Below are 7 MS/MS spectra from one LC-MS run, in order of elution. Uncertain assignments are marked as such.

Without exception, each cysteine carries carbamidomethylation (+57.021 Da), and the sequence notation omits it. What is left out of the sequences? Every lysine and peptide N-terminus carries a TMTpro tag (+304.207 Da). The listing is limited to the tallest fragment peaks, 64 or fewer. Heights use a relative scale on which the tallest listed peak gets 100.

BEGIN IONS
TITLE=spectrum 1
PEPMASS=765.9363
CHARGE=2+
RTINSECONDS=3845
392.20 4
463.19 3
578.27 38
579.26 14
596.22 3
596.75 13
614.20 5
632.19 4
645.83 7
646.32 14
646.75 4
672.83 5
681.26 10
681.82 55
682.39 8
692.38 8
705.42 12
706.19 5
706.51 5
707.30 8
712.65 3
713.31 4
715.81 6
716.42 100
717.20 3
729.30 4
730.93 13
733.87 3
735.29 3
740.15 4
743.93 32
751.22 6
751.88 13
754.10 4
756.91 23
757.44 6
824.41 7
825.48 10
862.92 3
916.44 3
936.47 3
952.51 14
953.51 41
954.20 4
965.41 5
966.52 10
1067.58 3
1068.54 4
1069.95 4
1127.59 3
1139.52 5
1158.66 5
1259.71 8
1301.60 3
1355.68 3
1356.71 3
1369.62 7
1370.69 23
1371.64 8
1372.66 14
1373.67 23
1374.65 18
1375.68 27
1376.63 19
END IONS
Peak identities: y8 (824.41), y9 (952.51), y10 (1067.58), b1 (392.20), b2 (463.19), b3 (578.27), b6 (916.44), b11 (1355.68), y6-H2O (596.22), b9-H2O (1139.52), b3 M+1 (579.26), b11 M+1 (1356.71)
Proposed sequence: SADQPLGALTPR isolated at M+1, about even

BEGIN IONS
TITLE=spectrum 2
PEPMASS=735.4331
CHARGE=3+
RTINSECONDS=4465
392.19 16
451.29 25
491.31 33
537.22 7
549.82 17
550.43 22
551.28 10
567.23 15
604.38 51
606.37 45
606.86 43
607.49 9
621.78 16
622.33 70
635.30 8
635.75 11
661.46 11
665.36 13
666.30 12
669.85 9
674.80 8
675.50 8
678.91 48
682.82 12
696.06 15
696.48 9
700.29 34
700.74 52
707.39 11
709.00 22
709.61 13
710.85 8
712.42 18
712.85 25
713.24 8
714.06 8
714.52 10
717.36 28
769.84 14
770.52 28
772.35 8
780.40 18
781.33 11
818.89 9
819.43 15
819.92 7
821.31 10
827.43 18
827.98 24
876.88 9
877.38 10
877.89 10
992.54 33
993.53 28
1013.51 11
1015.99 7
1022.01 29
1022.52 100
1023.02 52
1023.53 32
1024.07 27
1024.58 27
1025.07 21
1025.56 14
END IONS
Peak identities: y1 (451.29), y2 (550.43), y3 (665.36), y4 (780.40), y6 (992.54), b2 (567.23), b4(2+) (549.82), b5(2+) (606.37), b7(2+) (712.42), b9(2+) (827.43), y8(2+) or b8(2+) (769.84), y10(2+) or b10(2+) (876.88), y2 M+1 (551.28), y4 M+1 (781.33)
Proposed sequence: FDVKIPDDDVK isolated at M+1, almost certain
Modifications: only the fixed ones
Molecular formula: C82[13C]21H166N16[15N]6O29
Bond coverage: 7 of 10
Species: Streptomyces formicae

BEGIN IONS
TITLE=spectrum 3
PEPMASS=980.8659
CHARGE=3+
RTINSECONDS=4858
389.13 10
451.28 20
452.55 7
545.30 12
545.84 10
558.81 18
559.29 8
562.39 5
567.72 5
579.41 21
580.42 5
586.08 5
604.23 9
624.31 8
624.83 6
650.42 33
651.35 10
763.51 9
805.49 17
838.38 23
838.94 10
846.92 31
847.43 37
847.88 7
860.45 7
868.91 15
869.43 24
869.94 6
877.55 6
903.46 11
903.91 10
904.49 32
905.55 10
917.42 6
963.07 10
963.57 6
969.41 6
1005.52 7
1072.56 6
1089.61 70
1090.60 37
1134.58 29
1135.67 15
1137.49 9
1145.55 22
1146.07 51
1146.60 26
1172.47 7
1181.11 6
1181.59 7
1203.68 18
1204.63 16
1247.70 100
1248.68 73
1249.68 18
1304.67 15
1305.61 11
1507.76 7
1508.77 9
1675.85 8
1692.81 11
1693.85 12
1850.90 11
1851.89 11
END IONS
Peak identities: y1 (451.28), y2 (579.41), y3 (650.42), y4 (763.51), y5 (877.55), y7 (1089.61), y7(2+) (545.30), y8 (1203.68), y9 (1304.67), y12 (1692.81), y12(2+) (847.43), y13(2+) (903.46), b4 (805.49), b5 (904.49), b6 (1005.52), b7 (1134.58), b8 (1247.70), b8(2+) (624.31), b10 (1507.76), b12(2+) (869.43), b13 (1850.90), b17(2+) (1146.07), b18(2+) (1181.59), y2-NH3 (562.39), y7-NH3 (1072.56), y12-NH3 (1675.85), y12-NH3(2+) or y12-H2O(2+) (838.38), y2 M+1 (580.42), y3 M+1 (651.35), b5 M+1 (905.55), y7 M+1 (1090.60), b7 M+1 (1135.67), y8 M+1 (1204.63), b8 M+1 (1248.68), y9 M+1 (1305.61), y12 M+1 (1693.85), b13 M+1 (1851.89)
Proposed sequence: QCLVVTELPYQTNPDNLAQK isolated at M+1, almost certain
Modifications: only the fixed ones
Molecular formula: C117[13C]14H213N29[15N]4O40S
Bond coverage: 14 of 19
Species: Streptomyces formicae

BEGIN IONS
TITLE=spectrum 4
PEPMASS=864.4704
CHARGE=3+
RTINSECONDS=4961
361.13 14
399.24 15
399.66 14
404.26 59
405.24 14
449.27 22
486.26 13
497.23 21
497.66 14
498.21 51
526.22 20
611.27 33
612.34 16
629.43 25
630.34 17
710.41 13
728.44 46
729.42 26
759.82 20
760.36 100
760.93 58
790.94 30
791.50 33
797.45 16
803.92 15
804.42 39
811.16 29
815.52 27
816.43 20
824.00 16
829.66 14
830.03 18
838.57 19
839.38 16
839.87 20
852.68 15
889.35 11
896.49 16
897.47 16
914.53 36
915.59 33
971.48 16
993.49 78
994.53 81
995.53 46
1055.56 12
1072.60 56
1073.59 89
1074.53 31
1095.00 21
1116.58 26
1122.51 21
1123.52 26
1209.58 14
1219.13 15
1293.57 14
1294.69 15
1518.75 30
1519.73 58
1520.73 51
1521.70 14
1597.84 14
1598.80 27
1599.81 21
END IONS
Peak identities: y3 (361.13), y4 (498.21), y5 (611.27), y6 (710.41), y8 (993.49), y8(2+) (497.23), y9 (1122.51), y13 (1518.75), y13(2+) (760.36), b1 (404.26), b4 (629.43), b5 (728.44), b6 (815.52), b7 (914.53), b8 (971.48), b8(2+) (486.26), b9 (1072.60), b14 (1597.84), y15-H2O(2+) (830.03), b6-H2O (797.45), y7 or b7-H2O (896.49), b1 M+1 (405.24), y5 M+1 (612.34), b5 M+1 (729.42)
Proposed sequence: VPGAVSVGTPEGLEPWVIHGER isolated at M+1, almost certain
Modifications: only the fixed ones
Molecular formula: C111[13C]7H185N29[15N]2O34
Bond coverage: 13 of 21
Species: Streptomyces formicae

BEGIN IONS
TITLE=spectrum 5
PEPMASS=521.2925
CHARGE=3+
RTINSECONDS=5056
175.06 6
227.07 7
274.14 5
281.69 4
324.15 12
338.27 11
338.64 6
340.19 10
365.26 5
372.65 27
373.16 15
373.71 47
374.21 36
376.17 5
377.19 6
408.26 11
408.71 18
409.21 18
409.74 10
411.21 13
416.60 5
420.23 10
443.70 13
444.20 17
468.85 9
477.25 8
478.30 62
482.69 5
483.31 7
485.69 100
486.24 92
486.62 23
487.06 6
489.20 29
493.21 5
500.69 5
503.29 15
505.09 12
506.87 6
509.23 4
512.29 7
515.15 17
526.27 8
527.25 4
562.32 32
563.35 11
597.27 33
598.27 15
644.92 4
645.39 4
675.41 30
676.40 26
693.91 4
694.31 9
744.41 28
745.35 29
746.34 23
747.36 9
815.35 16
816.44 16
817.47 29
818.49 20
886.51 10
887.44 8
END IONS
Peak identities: y1 (175.06), y2 (274.14), y3 (411.21), y4 (526.27), y5 (597.27), y6 (744.41), y6(2+) (372.65), y7 (815.35), y7(2+) (408.26), y8 (886.51), y8(2+) (444.20), b1 (376.17), b2 (562.32), b3 (675.41), b4(2+) (373.71), b5 (817.47), b5(2+) (409.21), b6(2+) (482.69), b10(2+) (693.91), precursor-H2O(3+) (515.15), b2 M+1 (563.35), y5 M+1 (598.27)
Proposed sequence: AWIAAFADHVR isolated at M+1, almost certain
Modifications: only the fixed ones
Molecular formula: C67[13C]7H110N18[15N]2O17
Bond coverage: 10 of 10
Species: Streptomyces formicae

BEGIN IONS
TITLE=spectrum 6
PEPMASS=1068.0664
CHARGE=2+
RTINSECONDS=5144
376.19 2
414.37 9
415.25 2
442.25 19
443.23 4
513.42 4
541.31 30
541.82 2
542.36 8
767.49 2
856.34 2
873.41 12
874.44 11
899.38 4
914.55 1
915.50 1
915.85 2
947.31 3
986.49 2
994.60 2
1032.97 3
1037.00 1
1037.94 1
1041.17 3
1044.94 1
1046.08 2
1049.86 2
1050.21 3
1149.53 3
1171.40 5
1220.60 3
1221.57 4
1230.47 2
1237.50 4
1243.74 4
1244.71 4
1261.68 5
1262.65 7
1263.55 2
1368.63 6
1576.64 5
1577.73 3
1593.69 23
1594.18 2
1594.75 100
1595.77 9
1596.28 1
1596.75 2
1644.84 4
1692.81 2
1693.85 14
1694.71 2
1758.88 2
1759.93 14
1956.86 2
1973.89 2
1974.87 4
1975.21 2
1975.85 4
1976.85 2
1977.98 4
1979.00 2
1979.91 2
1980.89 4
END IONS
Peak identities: y3 (376.19), y8 (873.41), y9 (986.49), y11 (1220.60), y14 (1593.69), y15 (1692.81), b1 (442.25), b2 (541.31), b8 (1261.68), b13 (1758.88), b8-H2O (1243.74), a1 (414.37), a2 (513.42), b1 M+1 (443.23), b8-H2O M+1 (1244.71)
Proposed sequence: HVPEFFSLPTAIDNSR isolated at M+1, highly likely
Modifications: only the fixed ones
Molecular formula: C91[13C]7H149N23[15N]2O28
Bond coverage: 6 of 15
Species: Streptomyces formicae

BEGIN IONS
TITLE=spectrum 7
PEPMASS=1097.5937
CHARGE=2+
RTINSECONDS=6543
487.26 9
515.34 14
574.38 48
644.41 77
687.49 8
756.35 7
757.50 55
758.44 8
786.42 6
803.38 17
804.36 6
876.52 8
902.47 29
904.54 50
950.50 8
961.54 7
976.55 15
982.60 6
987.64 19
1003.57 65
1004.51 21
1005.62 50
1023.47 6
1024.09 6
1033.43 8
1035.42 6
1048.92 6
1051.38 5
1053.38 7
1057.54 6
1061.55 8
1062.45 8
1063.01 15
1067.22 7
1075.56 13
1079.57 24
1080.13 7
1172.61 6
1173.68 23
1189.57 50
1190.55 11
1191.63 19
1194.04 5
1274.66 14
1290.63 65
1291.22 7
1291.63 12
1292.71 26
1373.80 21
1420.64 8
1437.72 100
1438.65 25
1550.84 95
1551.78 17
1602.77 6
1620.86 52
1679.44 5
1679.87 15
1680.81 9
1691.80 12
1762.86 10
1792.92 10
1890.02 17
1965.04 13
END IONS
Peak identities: y6 (574.38), y8 (803.38), y9 (902.47), y10 (1003.57), y11 (1189.57), y12 (1290.63), y13 (1437.72), y14 (1550.84), y15 (1679.87), y16 (1792.92), b2 (515.34), b3 (644.41), b4 (757.50), b5 (904.54), b6 (1005.62), b7 (1191.63), b8 (1292.71), b11 (1620.86), b12 (1691.80), b13 (1762.86), y8-NH3 (786.42), y11-NH3 (1172.61), y13-NH3 (1420.64), b6-H2O (987.64), b7-H2O (1173.68), b8-H2O (1274.66), b9-H2O (1373.80), b11-H2O (1602.77), a2 (487.26), a5 (876.52), b4 M+1 (758.44), y8 M+1 (804.36), y10 M+1 (1004.51), y11 M+1 (1190.55), y13 M+1 (1438.65), y14 M+1 (1551.78), y15 M+1 (1680.81)
Proposed sequence: PLEIFTWTVNDAASAVR, almost certain
Modifications: only the fixed ones
Molecular formula: C94[13C]7H157N23[15N]2O29
Bond coverage: 12 of 16
Species: Streptomyces formicae

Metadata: Taxon: Streptomyces formicae. Conditions of this sample: material: whole-cell biomass; medium: SFM agar; time: 5 days growth. Proteins were digested with trypsin. Data were collected with CID fragmentation on Orbitrap Eclipse. Fragment tolerance: 0.5 m/z.